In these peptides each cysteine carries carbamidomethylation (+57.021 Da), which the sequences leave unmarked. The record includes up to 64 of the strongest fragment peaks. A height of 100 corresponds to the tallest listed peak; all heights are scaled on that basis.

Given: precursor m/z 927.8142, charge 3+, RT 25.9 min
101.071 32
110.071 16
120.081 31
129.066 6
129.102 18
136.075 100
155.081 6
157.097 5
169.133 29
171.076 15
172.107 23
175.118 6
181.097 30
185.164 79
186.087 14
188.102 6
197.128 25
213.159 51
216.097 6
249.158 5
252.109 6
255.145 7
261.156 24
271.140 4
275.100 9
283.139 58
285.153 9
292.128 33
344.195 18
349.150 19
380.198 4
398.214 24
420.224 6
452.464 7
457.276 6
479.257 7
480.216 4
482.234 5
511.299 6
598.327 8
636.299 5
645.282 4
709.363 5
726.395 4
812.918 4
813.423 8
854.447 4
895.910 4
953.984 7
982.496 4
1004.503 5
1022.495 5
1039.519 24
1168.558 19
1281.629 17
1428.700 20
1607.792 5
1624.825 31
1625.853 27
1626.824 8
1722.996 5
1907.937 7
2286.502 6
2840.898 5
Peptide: VIYQGVNTPGQPVFLEGQQQSLHNK
Probability correct: 99%
Modifications: none; Elemental formula: C124H193N35O38; Intensity explained: 80%; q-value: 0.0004; Precursor neutral mass: 2780.421 Da; Order taken from the database: V1-I2, Y3-N7, P9-Q11, P12-V13, N24-K25
Explained peaks: y2 261.156, y3 398.214, y4 511.299, y5 598.327, y6 726.395, y7 854.447, y8 982.496, y9 1039.519, y10 1168.558, y11 1281.629, y12 1428.700, y14 1624.825, y14++ 812.918, y17++ 953.984, y18++ 1004.503, b2 213.159, y1-H2O 129.102, y3-H2O 380.198, y6-NH3 709.363, y9-NH3 1022.495, y14-NH3 1607.792, a2 185.164, internal PG 155.081, internal GV 157.097, internal PV-CO 169.133, internal QG 186.087, internal NT-CO 188.102, internal PV 197.128, internal NT 216.097, internal HN 252.109, internal GVN 271.140, internal PGQ 283.139, internal QGV 285.153, internal YQ 292.128, internal PVF 344.195, internal YQG 349.150, internal PVFL 457.276, internal PGQPV 479.257, immonium Q 101.071, immonium H 110.071, immonium F 120.081, immonium Y 136.075

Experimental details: Sample origin: Homo sapiens. Sample details: material: normal palmar fascia explant tissue; clinical group: normal (carpal tunnel surgery control). The proteins had been digested by trypsin. What were the spectra measured on? Q Exactive.